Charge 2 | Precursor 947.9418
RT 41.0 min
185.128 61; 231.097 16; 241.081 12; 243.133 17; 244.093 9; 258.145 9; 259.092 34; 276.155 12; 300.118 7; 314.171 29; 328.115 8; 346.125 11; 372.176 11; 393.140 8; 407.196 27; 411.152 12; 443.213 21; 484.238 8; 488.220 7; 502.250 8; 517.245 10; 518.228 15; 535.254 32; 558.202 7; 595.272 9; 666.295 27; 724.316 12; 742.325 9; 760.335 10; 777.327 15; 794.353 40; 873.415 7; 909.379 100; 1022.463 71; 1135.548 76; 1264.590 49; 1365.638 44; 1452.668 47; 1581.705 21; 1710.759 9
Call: ALEESTELIDQMQMEK (confident, 99%)
Chemical formula: C78H131N19O31S2
Intensity explained: 92%
Backbone bonds with an ion: 13 of 15
Protein's organism: Chaetomium thermophilum
Observed mass: 1893.869 Da
Fragment annotation:
185.128,b2
231.097,TE internal
241.081,EE-H2O internal
243.133,LE internal
244.093,DQ internal
258.145,y2-H2O
259.092,EE internal
276.155,y2
314.171,b3
328.115,EES-H2O internal
346.125,EES internal
372.176,LEE internal
407.196,y3
443.213,b4
488.220,IDQM internal
517.245,y4-H2O
518.228,y4-NH3
535.254,y4
666.295,y5
742.325,b7-H2O
760.335,b7
777.327,y6-NH3
794.353,y6
873.415,b8
909.379,y7
1022.463,y8
1135.548,y9
1264.590,y10
1365.638,y11
1452.668,y12
1581.705,y13
1710.759,y14

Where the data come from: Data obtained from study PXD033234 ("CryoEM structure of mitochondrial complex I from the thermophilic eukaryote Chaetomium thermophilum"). Taxon: Thermochaetoides thermophila. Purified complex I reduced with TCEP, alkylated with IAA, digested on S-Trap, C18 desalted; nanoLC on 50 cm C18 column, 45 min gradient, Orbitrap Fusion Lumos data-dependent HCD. Experimental condition: material: purified mitochondrial complex I. Digestion enzyme: trypsin. Instrument and fragmentation method: Orbitrap Fusion Lumos, HCD.